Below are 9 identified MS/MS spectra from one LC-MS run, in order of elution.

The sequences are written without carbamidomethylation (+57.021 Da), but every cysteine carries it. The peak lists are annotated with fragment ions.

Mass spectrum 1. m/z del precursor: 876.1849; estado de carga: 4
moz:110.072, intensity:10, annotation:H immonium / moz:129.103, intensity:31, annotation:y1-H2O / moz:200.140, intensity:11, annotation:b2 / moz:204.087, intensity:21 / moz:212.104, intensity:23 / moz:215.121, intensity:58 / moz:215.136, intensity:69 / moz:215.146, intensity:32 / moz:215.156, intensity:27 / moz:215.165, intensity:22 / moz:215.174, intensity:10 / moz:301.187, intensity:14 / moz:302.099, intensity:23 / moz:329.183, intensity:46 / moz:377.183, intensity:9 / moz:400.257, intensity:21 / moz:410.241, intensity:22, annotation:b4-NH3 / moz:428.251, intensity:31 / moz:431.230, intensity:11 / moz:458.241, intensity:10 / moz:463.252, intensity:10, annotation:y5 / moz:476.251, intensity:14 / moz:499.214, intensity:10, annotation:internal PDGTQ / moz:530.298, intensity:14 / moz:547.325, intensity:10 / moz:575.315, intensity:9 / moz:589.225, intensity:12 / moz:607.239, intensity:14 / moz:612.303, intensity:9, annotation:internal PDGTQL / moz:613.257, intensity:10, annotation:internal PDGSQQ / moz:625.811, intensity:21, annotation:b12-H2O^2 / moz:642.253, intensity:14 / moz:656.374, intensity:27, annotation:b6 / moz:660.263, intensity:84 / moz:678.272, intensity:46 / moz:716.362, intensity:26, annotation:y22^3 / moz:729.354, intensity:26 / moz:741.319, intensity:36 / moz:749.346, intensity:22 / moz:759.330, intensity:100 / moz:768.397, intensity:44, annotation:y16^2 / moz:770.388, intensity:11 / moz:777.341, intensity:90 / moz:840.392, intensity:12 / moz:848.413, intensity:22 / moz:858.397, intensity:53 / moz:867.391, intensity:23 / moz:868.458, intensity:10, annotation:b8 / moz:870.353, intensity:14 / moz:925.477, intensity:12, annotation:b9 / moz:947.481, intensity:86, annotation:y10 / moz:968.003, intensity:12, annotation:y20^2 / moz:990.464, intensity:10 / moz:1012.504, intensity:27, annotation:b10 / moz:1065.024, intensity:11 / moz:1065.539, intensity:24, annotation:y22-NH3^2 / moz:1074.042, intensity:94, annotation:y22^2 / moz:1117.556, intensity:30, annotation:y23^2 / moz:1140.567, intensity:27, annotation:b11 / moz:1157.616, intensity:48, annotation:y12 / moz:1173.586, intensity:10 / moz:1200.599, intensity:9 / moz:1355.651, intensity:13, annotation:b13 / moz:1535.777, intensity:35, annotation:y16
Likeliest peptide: AKVQQTPDGSQQSPDGTQLPSGHPLPATSQGTASK
Est. probability: 0.90

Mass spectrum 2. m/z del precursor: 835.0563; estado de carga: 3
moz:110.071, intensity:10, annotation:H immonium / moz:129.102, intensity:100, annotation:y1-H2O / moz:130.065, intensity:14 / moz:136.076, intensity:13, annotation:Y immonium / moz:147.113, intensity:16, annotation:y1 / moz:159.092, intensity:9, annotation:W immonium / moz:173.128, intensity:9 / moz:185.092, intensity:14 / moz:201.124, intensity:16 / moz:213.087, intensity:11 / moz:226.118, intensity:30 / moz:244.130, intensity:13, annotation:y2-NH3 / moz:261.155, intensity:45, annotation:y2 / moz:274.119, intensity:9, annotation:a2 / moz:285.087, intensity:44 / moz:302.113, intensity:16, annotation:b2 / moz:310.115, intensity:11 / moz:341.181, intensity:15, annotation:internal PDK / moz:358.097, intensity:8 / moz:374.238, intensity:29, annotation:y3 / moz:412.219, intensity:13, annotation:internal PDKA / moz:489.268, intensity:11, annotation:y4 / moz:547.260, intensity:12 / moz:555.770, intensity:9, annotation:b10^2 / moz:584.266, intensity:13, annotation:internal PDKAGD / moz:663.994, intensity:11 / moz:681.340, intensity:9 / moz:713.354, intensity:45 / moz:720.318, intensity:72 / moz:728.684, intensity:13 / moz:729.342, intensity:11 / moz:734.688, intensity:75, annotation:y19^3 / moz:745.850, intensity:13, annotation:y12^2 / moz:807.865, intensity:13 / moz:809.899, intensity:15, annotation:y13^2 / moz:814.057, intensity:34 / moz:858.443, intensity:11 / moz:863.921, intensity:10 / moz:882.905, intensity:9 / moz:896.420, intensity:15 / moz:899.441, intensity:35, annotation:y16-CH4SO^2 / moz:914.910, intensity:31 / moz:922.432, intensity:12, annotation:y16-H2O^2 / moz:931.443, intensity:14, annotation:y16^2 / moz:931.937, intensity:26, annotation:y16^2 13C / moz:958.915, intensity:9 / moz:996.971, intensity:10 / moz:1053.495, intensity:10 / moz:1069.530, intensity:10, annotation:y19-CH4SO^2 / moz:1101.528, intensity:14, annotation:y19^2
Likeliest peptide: WDPDKAGDKPHM[Oxidation]QTYEVDLNK
Est. probability: 0.90

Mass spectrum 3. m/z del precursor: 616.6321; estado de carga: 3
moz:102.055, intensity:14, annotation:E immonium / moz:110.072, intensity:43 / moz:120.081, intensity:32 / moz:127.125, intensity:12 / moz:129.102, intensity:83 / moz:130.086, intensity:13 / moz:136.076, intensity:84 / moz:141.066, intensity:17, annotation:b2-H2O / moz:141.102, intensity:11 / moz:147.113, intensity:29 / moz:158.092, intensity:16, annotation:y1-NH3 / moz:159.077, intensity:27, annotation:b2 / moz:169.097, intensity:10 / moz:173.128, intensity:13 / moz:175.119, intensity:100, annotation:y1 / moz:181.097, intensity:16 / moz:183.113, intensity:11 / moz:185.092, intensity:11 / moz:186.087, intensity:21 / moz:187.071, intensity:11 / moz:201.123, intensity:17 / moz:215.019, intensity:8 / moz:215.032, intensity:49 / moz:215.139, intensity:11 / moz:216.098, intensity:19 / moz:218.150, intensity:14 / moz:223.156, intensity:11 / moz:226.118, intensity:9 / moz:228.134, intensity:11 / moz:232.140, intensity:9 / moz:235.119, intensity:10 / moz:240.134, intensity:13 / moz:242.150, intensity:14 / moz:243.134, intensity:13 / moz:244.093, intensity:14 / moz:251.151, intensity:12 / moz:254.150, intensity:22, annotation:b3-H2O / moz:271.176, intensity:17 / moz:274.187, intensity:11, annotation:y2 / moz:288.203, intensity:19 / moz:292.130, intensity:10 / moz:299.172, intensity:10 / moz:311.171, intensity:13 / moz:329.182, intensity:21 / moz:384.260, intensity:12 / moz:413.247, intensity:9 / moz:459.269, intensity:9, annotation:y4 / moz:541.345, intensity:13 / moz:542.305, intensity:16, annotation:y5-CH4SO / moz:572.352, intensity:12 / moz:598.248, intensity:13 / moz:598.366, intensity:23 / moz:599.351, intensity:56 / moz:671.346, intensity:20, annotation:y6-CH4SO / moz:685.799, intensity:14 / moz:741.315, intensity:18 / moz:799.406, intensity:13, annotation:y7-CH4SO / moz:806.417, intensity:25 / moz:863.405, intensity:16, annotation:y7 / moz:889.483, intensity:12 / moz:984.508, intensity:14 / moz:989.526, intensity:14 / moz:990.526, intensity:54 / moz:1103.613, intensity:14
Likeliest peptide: ASLELQEDVQEM[Oxidation]NAVR
Est. probability: 0.90

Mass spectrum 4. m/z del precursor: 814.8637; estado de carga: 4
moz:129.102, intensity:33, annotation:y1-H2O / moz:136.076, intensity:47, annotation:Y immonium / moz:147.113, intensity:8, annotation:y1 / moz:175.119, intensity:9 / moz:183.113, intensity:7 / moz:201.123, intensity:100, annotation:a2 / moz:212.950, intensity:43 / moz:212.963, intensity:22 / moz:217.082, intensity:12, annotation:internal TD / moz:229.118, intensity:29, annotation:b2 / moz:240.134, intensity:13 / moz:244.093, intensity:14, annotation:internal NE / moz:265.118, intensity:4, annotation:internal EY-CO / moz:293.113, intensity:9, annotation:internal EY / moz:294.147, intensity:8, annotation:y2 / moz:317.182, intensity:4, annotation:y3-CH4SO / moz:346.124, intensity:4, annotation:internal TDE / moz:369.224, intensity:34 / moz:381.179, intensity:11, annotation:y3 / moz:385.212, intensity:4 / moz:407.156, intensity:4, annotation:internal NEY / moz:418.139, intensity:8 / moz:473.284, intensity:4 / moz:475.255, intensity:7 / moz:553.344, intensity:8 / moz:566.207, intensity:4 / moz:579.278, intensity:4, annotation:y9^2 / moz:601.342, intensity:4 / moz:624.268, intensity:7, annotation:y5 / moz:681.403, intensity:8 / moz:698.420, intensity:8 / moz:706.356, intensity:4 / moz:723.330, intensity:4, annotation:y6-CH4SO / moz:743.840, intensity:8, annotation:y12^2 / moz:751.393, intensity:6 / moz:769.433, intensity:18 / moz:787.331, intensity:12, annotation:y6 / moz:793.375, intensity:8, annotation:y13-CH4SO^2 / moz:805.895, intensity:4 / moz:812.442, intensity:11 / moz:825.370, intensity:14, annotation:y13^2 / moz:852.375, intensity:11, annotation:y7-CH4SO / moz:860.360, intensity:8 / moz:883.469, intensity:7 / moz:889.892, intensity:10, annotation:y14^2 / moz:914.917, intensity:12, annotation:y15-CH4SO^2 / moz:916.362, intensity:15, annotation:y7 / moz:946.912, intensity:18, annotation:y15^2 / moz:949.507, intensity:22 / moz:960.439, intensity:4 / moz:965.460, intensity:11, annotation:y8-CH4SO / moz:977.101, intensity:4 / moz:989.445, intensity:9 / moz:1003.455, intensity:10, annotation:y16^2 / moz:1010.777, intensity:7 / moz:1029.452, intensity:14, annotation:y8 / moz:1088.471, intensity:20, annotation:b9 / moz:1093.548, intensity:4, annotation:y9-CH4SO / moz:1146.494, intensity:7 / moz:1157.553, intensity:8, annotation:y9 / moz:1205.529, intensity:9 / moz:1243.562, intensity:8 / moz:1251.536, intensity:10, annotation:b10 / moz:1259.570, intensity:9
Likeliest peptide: DLTDEEKQEYLNEYEAEKIEYNESM[Oxidation]K
Est. probability: 0.99

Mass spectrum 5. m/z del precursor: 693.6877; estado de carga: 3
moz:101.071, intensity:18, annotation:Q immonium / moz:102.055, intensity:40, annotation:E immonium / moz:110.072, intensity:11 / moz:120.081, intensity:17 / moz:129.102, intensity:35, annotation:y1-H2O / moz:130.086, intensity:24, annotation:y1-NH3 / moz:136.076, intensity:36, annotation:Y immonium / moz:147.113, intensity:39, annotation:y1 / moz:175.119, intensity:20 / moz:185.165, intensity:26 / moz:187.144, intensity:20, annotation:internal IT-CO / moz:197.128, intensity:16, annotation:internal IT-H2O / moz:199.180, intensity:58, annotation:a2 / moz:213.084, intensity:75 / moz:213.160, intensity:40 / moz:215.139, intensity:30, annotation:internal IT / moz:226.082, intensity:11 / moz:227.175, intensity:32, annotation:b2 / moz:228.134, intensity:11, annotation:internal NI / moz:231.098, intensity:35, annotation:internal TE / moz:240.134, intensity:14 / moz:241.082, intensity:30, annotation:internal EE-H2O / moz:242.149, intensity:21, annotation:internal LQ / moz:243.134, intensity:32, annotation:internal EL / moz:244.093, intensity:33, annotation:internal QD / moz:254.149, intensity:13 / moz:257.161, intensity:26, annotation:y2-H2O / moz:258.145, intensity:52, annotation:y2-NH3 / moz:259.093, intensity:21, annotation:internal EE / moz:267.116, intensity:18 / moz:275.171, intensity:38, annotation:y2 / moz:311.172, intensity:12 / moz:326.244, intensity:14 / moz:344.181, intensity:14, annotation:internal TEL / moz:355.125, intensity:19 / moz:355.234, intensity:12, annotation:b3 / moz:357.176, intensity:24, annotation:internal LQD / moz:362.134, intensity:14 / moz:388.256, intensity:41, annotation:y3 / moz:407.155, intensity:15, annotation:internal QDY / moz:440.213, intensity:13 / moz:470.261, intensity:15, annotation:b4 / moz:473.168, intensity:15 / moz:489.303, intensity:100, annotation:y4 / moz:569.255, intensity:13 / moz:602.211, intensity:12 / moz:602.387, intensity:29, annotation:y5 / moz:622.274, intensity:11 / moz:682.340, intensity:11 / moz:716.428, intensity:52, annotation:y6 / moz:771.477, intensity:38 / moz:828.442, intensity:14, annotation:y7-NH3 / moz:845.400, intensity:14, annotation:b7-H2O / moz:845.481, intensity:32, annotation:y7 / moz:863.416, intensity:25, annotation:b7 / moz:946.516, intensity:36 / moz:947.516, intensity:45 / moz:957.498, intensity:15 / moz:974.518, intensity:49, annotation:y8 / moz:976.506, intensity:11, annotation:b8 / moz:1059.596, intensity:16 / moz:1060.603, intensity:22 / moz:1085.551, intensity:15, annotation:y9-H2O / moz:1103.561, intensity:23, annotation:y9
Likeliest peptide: LLQDYTELEEENITLQK
Est. probability: 0.99

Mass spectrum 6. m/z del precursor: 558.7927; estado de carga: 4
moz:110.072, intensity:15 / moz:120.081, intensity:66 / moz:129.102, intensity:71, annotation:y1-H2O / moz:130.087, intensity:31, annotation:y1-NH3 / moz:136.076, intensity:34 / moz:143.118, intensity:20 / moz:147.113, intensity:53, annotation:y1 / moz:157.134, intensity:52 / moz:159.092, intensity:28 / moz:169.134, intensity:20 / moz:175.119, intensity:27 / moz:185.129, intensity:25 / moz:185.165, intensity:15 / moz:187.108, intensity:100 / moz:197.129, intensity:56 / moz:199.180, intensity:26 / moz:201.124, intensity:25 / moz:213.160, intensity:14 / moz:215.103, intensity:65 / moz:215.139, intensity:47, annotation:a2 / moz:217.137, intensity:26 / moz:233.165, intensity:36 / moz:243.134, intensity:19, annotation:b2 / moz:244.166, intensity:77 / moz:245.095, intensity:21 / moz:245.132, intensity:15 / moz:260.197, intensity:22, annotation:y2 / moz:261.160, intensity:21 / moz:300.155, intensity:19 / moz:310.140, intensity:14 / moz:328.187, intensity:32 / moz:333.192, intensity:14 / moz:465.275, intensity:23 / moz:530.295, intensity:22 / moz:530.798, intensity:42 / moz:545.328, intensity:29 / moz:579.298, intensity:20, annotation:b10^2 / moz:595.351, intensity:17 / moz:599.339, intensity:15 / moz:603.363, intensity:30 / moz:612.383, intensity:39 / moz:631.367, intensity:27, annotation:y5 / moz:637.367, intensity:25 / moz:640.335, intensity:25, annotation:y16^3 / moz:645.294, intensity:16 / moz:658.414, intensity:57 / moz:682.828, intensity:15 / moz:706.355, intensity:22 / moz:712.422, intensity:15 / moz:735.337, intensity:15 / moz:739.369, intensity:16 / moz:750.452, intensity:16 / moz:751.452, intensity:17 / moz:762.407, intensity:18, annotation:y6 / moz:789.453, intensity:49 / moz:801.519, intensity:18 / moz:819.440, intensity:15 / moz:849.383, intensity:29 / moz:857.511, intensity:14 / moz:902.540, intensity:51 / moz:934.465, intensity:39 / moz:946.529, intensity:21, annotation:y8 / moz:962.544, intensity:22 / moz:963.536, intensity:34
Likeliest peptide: ELAPM[Oxidation]IDKDKEALMEEILK
Est. probability: 0.90

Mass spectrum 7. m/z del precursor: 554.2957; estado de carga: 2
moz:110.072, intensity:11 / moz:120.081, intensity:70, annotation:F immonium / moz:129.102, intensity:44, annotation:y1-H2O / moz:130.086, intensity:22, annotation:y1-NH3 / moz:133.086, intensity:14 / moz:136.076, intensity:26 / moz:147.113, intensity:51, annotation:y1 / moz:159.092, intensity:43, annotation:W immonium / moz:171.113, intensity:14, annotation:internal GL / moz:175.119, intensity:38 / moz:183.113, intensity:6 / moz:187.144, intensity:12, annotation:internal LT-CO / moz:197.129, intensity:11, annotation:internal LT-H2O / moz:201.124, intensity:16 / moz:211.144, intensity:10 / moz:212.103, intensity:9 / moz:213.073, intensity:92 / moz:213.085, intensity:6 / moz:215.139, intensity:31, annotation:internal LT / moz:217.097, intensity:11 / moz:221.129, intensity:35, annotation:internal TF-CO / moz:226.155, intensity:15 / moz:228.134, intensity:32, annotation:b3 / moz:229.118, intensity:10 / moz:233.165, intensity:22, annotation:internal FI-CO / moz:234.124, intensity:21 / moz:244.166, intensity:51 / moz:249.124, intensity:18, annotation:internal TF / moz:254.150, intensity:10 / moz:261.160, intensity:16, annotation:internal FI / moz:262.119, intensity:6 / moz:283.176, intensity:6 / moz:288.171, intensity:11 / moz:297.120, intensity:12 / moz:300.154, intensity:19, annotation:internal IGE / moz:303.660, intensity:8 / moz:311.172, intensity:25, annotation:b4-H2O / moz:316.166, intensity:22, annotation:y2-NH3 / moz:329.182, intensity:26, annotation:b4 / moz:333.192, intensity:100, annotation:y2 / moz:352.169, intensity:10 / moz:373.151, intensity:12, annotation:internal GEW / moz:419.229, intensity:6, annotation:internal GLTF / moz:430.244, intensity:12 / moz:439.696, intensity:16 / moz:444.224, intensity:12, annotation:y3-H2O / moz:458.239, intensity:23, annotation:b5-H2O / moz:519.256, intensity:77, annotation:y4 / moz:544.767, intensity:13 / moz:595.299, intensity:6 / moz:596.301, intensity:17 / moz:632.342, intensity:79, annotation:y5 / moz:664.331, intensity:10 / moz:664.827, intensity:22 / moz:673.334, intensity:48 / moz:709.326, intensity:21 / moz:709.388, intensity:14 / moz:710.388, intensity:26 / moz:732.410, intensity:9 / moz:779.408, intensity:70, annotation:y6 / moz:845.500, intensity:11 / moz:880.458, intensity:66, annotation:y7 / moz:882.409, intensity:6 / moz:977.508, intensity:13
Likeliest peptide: GGLTFIGEWK
Est. probability: 0.99

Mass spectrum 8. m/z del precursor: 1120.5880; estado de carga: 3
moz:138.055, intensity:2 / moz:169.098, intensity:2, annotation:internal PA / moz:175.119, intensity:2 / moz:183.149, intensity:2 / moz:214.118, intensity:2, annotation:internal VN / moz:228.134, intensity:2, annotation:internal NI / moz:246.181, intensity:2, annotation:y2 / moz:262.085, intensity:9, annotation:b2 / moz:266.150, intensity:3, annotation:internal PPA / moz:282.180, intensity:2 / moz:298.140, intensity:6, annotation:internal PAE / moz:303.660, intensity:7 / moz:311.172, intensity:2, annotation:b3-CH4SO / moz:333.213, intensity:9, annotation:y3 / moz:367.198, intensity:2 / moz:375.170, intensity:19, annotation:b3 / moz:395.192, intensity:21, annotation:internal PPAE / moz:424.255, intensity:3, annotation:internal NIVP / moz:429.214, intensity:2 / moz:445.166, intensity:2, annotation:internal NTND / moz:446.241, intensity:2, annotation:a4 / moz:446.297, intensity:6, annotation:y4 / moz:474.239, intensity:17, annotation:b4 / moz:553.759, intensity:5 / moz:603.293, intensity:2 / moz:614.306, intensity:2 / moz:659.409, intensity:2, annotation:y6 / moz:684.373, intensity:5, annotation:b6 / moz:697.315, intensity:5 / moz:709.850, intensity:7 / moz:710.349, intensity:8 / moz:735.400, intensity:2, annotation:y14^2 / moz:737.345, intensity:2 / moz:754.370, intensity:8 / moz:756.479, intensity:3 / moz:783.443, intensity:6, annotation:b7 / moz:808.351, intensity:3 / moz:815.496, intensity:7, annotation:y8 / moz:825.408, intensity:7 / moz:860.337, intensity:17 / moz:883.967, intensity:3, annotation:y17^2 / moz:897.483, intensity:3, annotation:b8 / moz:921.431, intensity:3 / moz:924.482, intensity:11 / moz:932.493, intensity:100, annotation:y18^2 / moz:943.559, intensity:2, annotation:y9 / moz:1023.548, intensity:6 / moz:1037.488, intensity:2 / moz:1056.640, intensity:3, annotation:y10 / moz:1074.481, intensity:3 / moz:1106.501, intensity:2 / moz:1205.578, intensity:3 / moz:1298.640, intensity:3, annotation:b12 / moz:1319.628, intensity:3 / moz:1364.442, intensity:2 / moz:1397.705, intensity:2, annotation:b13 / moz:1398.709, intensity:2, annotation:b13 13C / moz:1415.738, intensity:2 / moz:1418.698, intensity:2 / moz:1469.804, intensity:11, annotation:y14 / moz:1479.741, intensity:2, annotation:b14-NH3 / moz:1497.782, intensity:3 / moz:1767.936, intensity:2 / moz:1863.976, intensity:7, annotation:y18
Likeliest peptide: M[Oxidation]NIVPIVNTNDAVVPPAEPNSDLQGVNVISVK
Est. probability: 0.99

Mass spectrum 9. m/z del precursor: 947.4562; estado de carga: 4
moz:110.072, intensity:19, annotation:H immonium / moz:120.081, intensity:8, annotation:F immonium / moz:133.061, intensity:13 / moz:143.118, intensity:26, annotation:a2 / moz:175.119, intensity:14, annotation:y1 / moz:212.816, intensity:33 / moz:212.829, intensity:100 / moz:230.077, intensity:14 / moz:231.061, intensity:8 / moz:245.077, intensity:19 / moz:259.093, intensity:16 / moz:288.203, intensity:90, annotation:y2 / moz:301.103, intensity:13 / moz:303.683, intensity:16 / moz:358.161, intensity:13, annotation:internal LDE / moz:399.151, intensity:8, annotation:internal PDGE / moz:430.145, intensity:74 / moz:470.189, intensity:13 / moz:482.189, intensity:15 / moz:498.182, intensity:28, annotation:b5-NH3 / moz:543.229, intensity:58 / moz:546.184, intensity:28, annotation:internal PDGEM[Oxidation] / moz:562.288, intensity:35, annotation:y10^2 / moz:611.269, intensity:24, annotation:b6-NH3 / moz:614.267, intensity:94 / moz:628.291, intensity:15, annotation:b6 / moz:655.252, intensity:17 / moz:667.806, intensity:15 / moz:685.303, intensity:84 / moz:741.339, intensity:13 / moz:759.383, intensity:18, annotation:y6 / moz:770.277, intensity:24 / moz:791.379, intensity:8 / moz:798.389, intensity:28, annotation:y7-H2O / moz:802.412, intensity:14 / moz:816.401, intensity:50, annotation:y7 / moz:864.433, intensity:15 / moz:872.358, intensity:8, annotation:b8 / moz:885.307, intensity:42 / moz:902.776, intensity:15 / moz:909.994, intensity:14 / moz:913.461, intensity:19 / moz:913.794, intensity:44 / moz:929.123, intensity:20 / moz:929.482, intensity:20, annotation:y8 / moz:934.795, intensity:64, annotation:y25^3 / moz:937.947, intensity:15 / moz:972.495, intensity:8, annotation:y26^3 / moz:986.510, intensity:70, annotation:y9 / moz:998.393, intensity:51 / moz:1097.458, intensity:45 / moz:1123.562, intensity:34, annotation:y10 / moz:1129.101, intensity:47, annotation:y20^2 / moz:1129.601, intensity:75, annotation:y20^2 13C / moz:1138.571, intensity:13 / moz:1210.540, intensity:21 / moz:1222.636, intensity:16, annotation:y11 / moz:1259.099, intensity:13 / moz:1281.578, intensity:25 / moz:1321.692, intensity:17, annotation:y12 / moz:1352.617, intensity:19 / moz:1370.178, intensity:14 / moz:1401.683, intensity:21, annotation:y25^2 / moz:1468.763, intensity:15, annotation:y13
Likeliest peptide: GIDDNLDEIPDGEM[Oxidation]PQVDHLVFVVHGIGPVCDLR
Est. probability: 0.90

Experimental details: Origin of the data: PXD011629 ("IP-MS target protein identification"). Conditions of this sample: material: SDS-PAGE gel band of immunoprecipitate; treatment: immunoprecipitation with monoclonal antibody; extract: antibody pull-down, in-gel digest. Proteolysis was carried out with trypsin. Spectra were acquired by HCD fragmentation.